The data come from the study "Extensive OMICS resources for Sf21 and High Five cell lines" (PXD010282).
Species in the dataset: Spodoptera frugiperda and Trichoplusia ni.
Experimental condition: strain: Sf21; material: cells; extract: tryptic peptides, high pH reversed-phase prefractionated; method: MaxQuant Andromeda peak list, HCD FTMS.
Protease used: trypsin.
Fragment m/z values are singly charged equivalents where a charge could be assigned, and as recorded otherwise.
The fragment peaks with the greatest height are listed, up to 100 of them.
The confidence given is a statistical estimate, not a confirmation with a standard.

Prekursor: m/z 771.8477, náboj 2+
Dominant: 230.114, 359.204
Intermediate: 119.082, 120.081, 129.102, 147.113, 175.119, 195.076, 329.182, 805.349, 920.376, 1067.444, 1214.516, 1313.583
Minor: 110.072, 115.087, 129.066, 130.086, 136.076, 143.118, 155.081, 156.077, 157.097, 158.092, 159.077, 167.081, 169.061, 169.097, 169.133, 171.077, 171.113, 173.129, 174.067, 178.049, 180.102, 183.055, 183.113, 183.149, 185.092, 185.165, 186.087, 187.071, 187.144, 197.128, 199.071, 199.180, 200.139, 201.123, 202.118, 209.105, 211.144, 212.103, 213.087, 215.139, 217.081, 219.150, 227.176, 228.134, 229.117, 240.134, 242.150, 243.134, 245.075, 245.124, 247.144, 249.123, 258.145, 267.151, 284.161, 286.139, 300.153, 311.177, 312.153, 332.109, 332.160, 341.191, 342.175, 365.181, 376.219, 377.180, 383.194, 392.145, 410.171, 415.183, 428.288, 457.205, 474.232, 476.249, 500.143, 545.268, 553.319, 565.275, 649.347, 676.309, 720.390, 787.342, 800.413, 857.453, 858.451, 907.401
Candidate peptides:
* TQVFFDEMADPSR	confident, 99%
PTMs: none
Molecular formula: C67H99N17O23S
Theoretical neutral mass: 1541.6820 Da
Explained intensity: 67%
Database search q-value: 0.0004
Order not fixed by the main ion series: T1-Q2, P11-S12
Peak labels:
| m/z | ion |
|---|---|
| 120.08 | immonium F |
| 157.10 | int PS-CO |
| 158.09 | y_1-NH3+ |
| 159.08 | int AD-CO |
| 167.08 | int PS-H2O |
| 175.12 | y_1+ |
| 185.09 | int PS |
| 187.07 | int AD |
| 200.14 | int QV-CO |
| 202.12 | a_2+ |
| 212.10 | b_2-H2O+ |
| 213.09 | b_2-NH3+ |
| 217.08 | int DE-CO |
| 219.15 | int VF-CO |
| 228.13 | int QV |
| 230.11 | b_2+ |
| 245.08 | int DE |
| 245.12 | y_2-NH3+ |
| 247.14 | int VF |
| 312.15 | b_3-NH3+ |
| 329.18 | b_3+ |
| 341.19 | y_3-H2O+ |
| 342.18 | y_3-NH3+ |
| 359.20 | y_3+ |
| 392.15 | int FDE |
| 410.17 | int FFD |
| 457.21 | y_4-NH3+ |
| 474.23 | y_4+ |
| 476.25 | b_4+ |
| 545.27 | y_5+ |
| 676.31 | y_6+ |
| 787.34 | y_7-H2O+ |
| 805.35 | y_7+ |
| 920.38 | y_8+ |
| 1067.44 | y_9+ |
| 1214.52 | y_10+ |
| 1313.58 | y_11+ |